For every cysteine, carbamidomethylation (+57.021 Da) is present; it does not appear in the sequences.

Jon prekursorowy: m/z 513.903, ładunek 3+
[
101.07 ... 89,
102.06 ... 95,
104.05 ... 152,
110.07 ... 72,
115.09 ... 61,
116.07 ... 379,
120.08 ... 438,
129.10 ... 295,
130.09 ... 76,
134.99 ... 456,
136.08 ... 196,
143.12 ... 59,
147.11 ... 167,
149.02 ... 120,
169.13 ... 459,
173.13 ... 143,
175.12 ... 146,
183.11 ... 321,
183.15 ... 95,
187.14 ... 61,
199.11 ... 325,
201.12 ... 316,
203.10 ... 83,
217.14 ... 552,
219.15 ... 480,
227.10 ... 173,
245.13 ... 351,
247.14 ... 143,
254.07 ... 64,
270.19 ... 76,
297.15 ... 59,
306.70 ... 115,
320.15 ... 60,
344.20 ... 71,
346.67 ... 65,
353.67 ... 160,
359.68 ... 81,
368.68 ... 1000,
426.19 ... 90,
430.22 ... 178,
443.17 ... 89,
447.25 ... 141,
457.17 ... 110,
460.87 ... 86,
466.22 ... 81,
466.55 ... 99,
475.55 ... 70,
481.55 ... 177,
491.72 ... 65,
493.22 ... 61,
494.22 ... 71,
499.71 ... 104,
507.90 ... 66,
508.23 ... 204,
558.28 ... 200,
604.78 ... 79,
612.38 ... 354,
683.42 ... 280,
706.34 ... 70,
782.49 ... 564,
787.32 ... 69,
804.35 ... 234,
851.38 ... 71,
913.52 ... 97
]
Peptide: RICQMDAIPITSP with a calcium ion in place of two protons (+37.947 Da); the site is not settled (confidence 0.40); other (confidence 0.60)
Measured neutral mass: 1538.687 Da
Fragment ions: immonium Q 101.07; immonium M 104.05; y(1) 116.07; y(2) 203.10; b(2) 270.19; b(3) 430.22; b(7)²⁺ 457.17; parent-H2O³⁺ 507.90; parent-NH3³⁺ 508.23; b(4) 558.28; y(8) 851.38

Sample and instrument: Sample from Salmo salar. Sample conditions: material: blood serum. The digesting enzyme was trypsin. Measured on Q Exactive (HCD).